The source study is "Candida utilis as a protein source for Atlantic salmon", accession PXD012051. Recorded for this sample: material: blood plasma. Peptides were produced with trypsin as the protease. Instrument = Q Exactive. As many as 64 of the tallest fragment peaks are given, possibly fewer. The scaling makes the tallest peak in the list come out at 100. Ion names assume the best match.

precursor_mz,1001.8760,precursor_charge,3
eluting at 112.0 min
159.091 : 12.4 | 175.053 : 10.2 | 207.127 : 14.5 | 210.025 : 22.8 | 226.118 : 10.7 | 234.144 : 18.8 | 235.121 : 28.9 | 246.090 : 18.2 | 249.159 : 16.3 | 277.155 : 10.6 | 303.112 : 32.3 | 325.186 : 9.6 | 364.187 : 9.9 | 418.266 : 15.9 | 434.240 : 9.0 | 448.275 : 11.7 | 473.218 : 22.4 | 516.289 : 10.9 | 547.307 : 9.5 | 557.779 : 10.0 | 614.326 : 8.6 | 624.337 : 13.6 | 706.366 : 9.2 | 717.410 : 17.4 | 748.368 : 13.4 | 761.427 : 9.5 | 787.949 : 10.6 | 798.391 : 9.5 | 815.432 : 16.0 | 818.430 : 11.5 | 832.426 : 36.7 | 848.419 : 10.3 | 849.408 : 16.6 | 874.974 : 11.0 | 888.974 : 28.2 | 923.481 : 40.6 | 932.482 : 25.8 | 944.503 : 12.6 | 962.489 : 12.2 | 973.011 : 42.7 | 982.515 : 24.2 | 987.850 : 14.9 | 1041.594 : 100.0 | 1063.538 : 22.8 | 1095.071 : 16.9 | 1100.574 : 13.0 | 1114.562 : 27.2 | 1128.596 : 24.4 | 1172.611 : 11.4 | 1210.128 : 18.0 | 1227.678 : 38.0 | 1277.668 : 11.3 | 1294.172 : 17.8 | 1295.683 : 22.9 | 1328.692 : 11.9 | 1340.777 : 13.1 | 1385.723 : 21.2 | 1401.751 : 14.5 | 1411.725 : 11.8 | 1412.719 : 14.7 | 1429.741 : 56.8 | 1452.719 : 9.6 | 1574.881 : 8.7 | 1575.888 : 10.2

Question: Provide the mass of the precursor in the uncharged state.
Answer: Using (m/z − 1.00728) × 3, the mass is 3002.606 Da.

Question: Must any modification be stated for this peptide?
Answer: None to report.

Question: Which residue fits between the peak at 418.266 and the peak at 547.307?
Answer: The residue mass of glutamate (E) is 129.043, which matches the gap of 129.041.

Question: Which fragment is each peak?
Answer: 226.12 = internal PQ, 234.14 = y2+, 325.19 = internal VPQ, 418.27 = y4+, 547.31 = y5+, 557.78 = b10++, 614.33 = b11++, 624.34 = internal PQVGLE, 706.37 = b13-H2O++, 717.41 = y7+, 787.95 = y15++, 798.39 = b7-NH3+, 815.43 = b7+, 832.43 = b15++, 888.97 = b16++, 923.48 = b17-H2O++, 932.48 = b17++, 973.01 = b18-H2O++, 1041.59 = y10+, 1114.56 = b10+, 1172.61 = b22++, 1227.68 = y12+, 1328.69 = b12+, 1340.78 = y13+, 1385.72 = b26++, 1411.73 = b13-H2O+, 1412.72 = b13-NH3+, 1429.74 = b13+, 1574.88 = y15+, 1575.89 = y15+ isotope

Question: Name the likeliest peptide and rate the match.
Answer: SSEELRIPAMLTTPHLSVPQVGLELASK
Match confidence: confident, 99%
Alternatives: none in contention

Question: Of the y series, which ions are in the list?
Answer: y2, y4, y5, y7, y10, y12, y13 and y15.

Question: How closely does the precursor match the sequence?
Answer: Calculated m/z 1001.8776 implies an error of -1.6 ppm.

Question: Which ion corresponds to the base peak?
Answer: What appears at m/z 1041.594 is y10+, namely the last 10 residues (PQVGLELASK), charge 1+.